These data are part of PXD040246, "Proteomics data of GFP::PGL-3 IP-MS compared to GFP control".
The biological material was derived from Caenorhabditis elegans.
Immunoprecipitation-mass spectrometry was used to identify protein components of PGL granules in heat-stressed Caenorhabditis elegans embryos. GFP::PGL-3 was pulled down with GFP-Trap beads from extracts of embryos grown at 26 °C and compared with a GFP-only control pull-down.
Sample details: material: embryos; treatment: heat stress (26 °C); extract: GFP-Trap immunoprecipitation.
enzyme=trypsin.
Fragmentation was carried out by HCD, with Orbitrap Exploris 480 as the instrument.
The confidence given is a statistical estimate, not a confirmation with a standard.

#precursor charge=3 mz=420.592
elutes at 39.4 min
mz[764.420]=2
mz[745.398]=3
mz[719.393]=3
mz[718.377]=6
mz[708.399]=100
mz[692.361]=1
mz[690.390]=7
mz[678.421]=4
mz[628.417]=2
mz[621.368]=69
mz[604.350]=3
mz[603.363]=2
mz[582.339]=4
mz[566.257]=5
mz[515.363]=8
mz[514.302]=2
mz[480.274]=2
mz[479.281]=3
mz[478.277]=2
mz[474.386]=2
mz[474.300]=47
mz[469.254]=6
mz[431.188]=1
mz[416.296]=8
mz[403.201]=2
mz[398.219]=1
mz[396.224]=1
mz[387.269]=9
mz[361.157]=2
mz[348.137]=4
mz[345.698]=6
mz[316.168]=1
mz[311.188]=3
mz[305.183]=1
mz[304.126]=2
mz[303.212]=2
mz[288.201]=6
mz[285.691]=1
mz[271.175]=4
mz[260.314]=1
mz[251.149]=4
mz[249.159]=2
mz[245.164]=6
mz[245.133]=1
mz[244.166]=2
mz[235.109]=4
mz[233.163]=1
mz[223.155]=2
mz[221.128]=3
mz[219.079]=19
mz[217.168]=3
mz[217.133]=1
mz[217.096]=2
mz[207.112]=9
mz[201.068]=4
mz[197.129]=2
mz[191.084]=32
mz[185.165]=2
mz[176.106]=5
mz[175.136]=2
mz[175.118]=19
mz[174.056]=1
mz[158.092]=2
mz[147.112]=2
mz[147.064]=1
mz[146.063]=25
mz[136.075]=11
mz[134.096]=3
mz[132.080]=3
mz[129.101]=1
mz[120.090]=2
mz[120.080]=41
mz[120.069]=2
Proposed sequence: HLFALYVIKR (confident)
Mods: none
Bonds covered: 8 of 9
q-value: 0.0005
Protein match: carnitine O-palmitoyltransferase (cpt-1, Q9U2F2)
Position in protein: 656-665
Protein's organism: Caenorhabditis elegans
Measured neutral mass: 1258.754 Da
Ion assignments:
m/z 120.080: immonium F
m/z 175.118: y1
m/z 136.075: immonium Y
m/z 416.296: y3
m/z 515.363: y4
m/z 469.254: b4
m/z 678.421: y5
m/z 582.339: b5
m/z 251.149: b2
m/z 745.398: b6
m/z 479.281: b8 2+
m/z 303.212: y2
m/z 223.155: a2
m/z 158.092: y1-NH3
m/z 398.219: b3